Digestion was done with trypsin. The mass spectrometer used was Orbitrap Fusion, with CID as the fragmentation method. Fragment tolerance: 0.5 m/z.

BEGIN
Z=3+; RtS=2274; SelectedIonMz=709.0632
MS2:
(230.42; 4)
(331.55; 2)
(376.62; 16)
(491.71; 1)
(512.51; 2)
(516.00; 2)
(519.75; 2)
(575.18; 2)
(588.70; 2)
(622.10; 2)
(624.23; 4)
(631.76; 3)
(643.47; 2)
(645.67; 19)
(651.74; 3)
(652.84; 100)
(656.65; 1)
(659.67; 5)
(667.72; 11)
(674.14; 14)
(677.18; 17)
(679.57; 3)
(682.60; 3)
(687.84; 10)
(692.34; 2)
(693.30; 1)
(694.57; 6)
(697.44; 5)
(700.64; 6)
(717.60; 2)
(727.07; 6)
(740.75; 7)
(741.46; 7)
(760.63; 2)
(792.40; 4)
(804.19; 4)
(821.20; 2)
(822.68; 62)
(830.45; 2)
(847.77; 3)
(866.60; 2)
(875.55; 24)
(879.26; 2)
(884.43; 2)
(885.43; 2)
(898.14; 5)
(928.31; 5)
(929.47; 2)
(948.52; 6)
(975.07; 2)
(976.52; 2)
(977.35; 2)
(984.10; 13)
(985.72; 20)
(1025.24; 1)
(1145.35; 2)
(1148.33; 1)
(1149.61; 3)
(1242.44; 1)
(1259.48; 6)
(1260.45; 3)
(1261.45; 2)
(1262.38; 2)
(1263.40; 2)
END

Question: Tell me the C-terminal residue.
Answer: Lysine, symbol K.

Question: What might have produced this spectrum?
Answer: (+229.16)-TTSSTDGPK(+229.16)FPGDK(+229.16) [0.99]

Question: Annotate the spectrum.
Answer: 376.62 (y1) | 624.23 (y7^2) | 645.67 (y4) | 652.84 (y8^2) | 667.72 (b9^2) | 679.57 (a5) | 804.19 (y11^2) | 822.68 (b6) | 847.77 (y12^2) | 875.55 (b13^2) | 898.14 (y13^2) | 976.52 (b8)

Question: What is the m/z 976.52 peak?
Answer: m/z 976.52 is identified as b8, representing the first 8 residues (TTSSTDGP), charge 1+.